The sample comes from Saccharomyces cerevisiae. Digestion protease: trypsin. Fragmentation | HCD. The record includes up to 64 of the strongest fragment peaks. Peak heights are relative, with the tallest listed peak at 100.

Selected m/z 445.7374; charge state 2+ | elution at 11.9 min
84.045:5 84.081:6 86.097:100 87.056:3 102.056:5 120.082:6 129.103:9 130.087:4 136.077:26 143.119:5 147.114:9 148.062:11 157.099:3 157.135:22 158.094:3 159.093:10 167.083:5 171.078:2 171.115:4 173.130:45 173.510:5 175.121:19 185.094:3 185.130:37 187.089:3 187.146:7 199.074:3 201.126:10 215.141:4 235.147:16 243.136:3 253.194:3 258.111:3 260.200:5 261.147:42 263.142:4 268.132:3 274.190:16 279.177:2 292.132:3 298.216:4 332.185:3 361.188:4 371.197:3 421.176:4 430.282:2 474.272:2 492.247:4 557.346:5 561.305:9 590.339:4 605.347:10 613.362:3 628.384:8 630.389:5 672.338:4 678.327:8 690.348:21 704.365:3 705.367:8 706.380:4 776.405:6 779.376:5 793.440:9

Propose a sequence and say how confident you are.
SIESLADR
Confidence in the match: near certain
Other candidates: -

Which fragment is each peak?
86.10: immonium L/I
173.13: a2
690.35: y6
175.12: y1
201.13: b2
561.31: y5
84.05: immonium E-H2O
102.06: immonium E
361.19: y3
672.34: y6-H2O
158.09: y1-NH3
474.27: y4

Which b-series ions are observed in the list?
b2.